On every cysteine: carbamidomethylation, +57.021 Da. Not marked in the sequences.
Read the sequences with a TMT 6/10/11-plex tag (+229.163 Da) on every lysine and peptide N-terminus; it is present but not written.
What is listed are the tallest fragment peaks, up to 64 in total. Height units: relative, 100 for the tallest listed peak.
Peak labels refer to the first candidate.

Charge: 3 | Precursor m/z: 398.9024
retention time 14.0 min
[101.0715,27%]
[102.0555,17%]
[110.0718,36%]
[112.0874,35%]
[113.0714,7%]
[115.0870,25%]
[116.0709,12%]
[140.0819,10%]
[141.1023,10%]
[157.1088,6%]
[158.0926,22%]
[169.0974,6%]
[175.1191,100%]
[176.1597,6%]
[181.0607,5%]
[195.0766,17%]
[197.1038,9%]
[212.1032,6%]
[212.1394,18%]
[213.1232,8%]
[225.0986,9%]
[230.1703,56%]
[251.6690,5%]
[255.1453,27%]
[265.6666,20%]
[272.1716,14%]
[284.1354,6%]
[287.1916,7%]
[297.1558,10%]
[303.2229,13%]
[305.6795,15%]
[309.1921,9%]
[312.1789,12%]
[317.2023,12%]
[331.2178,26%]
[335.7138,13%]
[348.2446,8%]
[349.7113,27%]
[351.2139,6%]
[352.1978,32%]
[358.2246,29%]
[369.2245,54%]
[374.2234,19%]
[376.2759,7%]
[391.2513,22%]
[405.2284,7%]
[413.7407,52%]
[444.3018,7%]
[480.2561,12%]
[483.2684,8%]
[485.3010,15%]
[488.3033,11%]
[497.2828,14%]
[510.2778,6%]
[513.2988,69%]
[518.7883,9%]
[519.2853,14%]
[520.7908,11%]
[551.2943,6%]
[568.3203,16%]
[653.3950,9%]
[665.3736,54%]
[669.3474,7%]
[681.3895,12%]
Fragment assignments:
y1+ +R 175.1191
y2+ +P 272.1716
y3+ +P 369.2245
y4+ +Q 497.2828
y5+ +A 568.3203
y6+ +P 665.3736
b1+ +S 317.2023
b2+ +G 374.2234
b3++ +R 265.6666
b5++ +PA 349.7113
b6++ +Q 413.7407
y1-H2O+ 157.1088
y1-NH3+ 158.0926
y2-NH3+ 255.1453
y3-H2O+ 351.2139
y3-NH3+ 352.1978
y4-NH3+ 480.2561
y5-NH3+ 551.2943
b3-NH3+ 513.2988
b4-NH3++ 305.6795
b5-NH3+ 681.3895
b6-NH3++ 405.2284
int PA-CO 141.1023
int PA 169.0974
int PAQ 297.1558
imm. Q 101.0715
imm. R-NH3 112.0874
cleaved tag 230.1703
Proposed peptides:
* SGRPAQPPR [high, 99%]
Modifications: only the fixed ones; Formula: C48[13C]4H88N17[15N]O14; Theoretical neutral mass: 1193.6832 Da; Bond coverage: 8 of 8; Protein match: Glycosylated lysosomal membrane protein (Glmp, Q9JHJ3); Protein positions: 198-206; Residues whose order the peaks leave open: none

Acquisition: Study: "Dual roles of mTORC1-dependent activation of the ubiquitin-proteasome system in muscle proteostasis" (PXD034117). In terms of species, the sample is from Mus musculus. The sample: material: skeletal muscle. The digestion used trypsin. Instrument of acquisition: Q Exactive HF.